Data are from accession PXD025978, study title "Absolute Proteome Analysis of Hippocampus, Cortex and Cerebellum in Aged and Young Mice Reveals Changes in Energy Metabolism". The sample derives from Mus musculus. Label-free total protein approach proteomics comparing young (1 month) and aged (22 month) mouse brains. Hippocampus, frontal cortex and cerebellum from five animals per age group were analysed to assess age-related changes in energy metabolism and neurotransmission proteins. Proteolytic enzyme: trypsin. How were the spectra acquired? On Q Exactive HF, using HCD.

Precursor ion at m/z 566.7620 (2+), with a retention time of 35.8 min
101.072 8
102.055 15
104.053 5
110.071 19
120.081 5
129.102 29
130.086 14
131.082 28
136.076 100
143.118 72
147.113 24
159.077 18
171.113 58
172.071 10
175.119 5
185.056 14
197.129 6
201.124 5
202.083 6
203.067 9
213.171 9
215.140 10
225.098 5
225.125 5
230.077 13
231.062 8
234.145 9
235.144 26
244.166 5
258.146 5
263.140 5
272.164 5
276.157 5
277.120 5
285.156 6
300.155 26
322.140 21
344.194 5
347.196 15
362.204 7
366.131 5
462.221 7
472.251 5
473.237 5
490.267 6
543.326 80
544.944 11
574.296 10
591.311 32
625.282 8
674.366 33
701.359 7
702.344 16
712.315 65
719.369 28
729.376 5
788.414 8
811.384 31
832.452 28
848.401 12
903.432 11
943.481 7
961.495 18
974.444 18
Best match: SAYVSYDAEK, probability 99%
Elemental formula: C50H73N11O19
Explained intensity: 37%
Bond coverage: 8 of 9
Order not shown by the fragments: S1-A2
Annotated peaks:
y1	147.113
y2	276.157
y3	347.196
y4	462.221
y5	625.282
y6	712.315
y7	811.384
y8	974.444
b2	159.077
b3	322.140
y1-H2O	129.102
y1-NH3	130.086
y2-H2O	258.146
a2	131.082
internal SYD	366.131
imm. E	102.055
imm. Y	136.076